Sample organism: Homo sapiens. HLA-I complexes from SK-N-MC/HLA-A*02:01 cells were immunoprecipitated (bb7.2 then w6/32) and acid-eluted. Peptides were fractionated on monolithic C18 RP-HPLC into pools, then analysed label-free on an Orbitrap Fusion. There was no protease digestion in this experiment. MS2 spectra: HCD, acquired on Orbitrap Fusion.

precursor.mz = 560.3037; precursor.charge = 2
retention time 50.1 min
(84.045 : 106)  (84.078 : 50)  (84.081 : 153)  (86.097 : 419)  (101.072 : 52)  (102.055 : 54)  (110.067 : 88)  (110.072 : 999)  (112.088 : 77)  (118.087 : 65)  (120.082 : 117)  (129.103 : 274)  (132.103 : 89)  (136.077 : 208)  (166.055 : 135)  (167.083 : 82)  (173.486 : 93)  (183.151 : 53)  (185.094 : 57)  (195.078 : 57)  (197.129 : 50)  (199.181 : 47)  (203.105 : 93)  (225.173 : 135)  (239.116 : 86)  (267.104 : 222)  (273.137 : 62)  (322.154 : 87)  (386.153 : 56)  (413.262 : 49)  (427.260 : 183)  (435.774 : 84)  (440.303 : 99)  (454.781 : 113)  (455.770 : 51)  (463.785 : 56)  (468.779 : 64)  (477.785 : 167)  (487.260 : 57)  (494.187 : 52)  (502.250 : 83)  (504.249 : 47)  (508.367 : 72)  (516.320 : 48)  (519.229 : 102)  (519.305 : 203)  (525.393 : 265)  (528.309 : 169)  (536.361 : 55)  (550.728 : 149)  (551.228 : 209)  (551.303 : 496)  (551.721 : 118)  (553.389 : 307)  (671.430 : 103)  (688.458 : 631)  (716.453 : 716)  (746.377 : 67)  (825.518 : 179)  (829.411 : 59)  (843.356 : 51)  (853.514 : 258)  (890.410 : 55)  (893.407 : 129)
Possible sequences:
  RLLGLYHTM[Oxidation] - 0.99
Monoisotopic mass: 1118.5907 Da; Precursor error: +2.0 ppm; Intensity explained: 62%; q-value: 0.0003; Protein match: N-alpha-acetyltransferase 25, NatB auxiliary subunit (NAA25, Q14CX7); Protein positions: 422-430
Assignments: {"immonium H": 110.072, "b6": 716.453, "a6": 688.458, "parent-H2O^2": 551.303, "immonium L/I": 86.097, "b5": 553.389, "a5": 525.393, "b7": 853.514, "y2": 267.104, "immonium Y": 136.077, "b7^2": 427.260, "a7": 825.518, "parent-CH4SO^2": 528.309, "b8^2": 477.785, "y1": 166.055, "b4": 440.303, "y2-CH4SO": 203.105, "int(HT)": 239.116, "immonium R-NH3": 112.088, "b8-H2O^2": 468.779, "y3-H2O": 386.153, "b5-NH3": 536.361, "y1-CH4SO": 102.055}